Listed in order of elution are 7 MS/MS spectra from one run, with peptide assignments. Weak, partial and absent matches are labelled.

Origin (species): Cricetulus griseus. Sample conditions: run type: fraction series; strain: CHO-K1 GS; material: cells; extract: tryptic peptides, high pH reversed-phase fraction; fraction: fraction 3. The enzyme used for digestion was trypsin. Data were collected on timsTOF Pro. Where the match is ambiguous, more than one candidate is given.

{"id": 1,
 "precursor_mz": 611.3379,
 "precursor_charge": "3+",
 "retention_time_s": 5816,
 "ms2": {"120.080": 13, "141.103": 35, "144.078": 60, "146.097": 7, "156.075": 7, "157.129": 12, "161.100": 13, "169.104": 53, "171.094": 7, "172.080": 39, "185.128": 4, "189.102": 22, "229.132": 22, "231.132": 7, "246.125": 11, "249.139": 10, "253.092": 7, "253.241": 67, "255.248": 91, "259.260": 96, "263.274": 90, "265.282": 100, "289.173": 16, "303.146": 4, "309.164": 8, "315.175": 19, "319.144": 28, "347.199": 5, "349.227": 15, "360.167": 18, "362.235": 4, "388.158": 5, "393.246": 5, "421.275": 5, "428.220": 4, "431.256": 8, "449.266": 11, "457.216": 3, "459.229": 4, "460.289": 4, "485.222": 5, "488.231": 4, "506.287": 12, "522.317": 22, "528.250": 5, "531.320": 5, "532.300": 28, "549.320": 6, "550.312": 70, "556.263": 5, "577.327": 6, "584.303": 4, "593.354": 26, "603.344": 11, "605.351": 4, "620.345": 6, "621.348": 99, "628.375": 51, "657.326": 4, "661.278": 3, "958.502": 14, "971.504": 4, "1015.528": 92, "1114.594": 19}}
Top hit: [+304.2071]-GSTAPVGGGS[-18.0106]FPAITAR
Conf.: 85%
Runners-up: nothing close
Ion assignments: 347.199 (y3), 460.289 (y4), 531.320 (y5), 628.375 (y6), 958.502 (y10), 1015.528 (y11), 1114.594 (y12), 362.235 (b1), 449.266 (b2), 550.312 (b3), 621.348 (b4), 229.132 (y2-NH3), 431.256 (b2-H2O), 532.300 (b3-H2O), 603.344 (b4-H2O), 421.275 (a2), 522.317 (a3), 593.354 (a4), 120.080 (imm. F)

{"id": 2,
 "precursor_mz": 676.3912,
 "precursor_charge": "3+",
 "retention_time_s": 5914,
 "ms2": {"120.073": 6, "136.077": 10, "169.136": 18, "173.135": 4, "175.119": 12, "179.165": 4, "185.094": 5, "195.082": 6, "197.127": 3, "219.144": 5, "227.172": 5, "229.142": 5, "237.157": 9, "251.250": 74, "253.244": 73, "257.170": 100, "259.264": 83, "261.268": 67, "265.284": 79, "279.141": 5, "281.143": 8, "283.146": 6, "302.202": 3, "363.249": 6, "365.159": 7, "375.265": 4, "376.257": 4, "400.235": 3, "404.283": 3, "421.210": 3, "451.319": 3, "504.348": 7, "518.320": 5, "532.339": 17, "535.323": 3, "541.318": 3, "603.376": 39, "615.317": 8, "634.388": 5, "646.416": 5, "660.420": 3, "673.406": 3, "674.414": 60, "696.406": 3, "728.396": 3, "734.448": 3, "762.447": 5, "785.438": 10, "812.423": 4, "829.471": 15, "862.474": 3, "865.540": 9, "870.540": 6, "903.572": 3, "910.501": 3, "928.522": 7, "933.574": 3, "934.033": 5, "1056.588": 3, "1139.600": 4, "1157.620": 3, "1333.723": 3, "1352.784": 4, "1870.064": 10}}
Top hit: [+304.2071]-AGVAAPVTQVTLQT[-18.0106]TQR
Conf.: 40%
Runners-up: [+304.2071]-AGVAAPVTQVTLQTT[-18.0106]QR (confidence 40%)
Ion assignments (first sequence): 175.119 (y1), 615.317 (y5), 728.396 (y6), 928.522 (y8), 1056.588 (y9), 1157.620 (y10), 376.257 (b1), 532.339 (b3), 603.376 (b4), 674.414 (b5), 870.540 (b7), 812.423 (y7-NH3), 910.501 (y8-H2O), 1139.600 (y10-H2O), 504.348 (a3), 646.416 (a5)

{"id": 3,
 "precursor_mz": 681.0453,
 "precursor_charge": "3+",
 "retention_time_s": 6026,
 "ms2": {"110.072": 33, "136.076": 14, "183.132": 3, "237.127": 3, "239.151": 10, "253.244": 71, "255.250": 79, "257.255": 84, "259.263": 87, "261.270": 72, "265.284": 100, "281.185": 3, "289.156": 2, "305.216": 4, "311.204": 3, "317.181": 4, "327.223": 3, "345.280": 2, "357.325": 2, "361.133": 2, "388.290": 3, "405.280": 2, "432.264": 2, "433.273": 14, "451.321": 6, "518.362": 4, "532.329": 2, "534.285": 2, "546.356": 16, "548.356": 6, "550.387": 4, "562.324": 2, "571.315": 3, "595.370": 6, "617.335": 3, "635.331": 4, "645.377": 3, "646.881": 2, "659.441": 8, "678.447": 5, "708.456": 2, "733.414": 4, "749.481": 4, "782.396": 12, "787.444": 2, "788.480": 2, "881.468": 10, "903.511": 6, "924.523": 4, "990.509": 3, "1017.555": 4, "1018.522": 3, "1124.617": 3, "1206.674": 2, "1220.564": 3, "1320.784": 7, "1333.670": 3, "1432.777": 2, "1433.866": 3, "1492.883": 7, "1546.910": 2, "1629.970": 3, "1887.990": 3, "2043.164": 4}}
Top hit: [+304.2071]-NDTFVHVTDLSGK[+304.2071]
Conf.: 90%
Runners-up: nothing close
Ion assignments: 451.321 (y1), 595.370 (y3), 708.456 (y4), 924.523 (y6), 534.285 (b2), 635.331 (b3), 782.396 (b4), 881.468 (b5), 1018.522 (b6), 1333.670 (b9), 110.072 (imm. H), 305.216 (cleaved tag)

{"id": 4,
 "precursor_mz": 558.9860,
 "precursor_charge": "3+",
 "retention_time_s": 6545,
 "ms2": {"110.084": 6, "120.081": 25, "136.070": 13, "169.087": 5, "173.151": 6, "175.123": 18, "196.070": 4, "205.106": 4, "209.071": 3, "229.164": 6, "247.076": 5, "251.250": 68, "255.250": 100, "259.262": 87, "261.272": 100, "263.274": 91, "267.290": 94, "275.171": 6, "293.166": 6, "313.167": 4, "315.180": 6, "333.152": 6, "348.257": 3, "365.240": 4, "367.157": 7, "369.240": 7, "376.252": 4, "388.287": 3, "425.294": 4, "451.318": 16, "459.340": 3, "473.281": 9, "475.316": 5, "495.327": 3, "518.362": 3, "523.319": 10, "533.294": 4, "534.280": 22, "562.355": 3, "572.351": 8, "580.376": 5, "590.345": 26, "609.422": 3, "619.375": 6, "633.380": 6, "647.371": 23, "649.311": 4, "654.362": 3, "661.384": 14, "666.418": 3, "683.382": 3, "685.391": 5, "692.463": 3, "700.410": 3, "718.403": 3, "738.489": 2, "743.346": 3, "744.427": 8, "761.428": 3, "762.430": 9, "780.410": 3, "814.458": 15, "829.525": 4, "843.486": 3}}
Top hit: [+304.2071]-AVDATVNQVLANR
Conf.: 90%
Runners-up: nothing close
Ion assignments: 473.281 (y4), 572.351 (y5), 700.410 (y6), 814.458 (y7), 376.252 (b1), 475.316 (b2), 590.345 (b3), 661.384 (b4), 762.430 (b5), 683.382 (y6-NH3), 744.427 (b5-H2O), 843.486 (b6-H2O), 348.257 (a1), 562.355 (a3)

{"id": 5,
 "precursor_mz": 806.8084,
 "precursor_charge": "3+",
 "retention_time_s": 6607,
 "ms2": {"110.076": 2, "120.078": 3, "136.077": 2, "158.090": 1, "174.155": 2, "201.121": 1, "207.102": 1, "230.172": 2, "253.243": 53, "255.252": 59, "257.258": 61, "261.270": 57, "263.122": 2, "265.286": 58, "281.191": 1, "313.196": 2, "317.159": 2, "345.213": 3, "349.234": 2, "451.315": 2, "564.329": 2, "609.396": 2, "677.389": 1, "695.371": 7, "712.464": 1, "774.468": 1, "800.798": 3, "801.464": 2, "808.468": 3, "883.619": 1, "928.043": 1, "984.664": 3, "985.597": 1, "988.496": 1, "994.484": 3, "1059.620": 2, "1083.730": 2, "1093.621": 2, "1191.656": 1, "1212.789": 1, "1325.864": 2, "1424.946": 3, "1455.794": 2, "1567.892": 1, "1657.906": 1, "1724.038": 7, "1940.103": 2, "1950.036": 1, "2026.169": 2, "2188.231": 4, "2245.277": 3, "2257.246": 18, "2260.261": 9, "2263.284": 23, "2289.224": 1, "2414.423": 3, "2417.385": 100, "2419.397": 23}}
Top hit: [+304.2071]-SATMPSDVLEVTK[+304.2071]K[+304.2071]
Conf.: 90%
Runners-up: nothing close
Ion assignments: 451.315 (y1), 883.619 (y2), 984.664 (y3), 1083.730 (y4), 1212.789 (y5), 1325.864 (y6), 1424.946 (y7), 1724.038 (y10), 928.043 (y11^2), 564.329 (b3), 695.371 (b4), 994.484 (b7), 800.798 (parent-H2O^3)

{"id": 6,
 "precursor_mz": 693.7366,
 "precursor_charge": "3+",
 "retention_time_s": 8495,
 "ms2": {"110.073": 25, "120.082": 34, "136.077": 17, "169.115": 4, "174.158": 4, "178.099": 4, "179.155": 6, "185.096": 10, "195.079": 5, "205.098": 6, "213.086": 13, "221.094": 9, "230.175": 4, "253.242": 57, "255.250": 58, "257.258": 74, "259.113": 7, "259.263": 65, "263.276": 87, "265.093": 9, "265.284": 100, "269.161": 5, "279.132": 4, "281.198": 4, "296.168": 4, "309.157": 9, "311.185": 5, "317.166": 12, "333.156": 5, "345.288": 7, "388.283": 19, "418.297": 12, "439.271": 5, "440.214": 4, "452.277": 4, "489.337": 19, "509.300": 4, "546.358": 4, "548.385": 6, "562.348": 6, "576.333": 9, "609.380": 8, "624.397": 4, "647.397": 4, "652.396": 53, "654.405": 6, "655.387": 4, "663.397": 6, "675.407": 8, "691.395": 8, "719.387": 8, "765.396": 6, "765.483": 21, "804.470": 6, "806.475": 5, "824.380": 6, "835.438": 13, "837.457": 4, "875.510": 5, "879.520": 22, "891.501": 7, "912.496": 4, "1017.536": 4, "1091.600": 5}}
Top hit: [+304.2071]-LAYINPDLALEE[-18.0106]K[+304.2071]
Conf.: 55%
Runners-up: [+304.2071]-LAYINPDLALE[-18.0106]EK[+304.2071] (confidence 35%)
Ion assignments (first sequence): 562.348 (y2), 691.395 (y3), 804.470 (y4), 875.510 (y5), 418.297 (b1), 489.337 (b2), 652.396 (b3), 765.483 (b4), 879.520 (b5), 1091.600 (b7), 624.397 (a3), 136.077 (imm. Y)

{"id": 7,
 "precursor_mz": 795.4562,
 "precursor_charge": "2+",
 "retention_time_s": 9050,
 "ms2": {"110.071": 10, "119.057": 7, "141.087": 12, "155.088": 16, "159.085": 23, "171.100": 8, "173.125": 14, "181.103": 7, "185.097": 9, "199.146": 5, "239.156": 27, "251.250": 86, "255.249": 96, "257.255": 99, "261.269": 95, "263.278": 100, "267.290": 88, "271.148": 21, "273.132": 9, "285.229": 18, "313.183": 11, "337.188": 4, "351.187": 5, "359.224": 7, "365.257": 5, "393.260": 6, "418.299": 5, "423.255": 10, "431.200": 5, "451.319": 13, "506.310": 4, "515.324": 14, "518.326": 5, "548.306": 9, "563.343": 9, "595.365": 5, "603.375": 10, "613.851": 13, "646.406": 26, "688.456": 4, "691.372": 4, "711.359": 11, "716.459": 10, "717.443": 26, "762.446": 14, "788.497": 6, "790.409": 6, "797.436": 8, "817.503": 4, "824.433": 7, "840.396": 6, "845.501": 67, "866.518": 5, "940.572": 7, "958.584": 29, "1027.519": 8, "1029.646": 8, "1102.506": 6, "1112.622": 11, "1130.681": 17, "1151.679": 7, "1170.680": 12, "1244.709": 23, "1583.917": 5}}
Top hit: [+304.2071]-LLDAQLATGGIVD
Conf.: 99%
Runners-up: nothing close
Ion assignments: 418.299 (b1), 646.406 (b3), 717.443 (b4), 845.501 (b5), 958.584 (b6), 1244.709 (b10), 940.572 (b6-H2O), 817.503 (a5)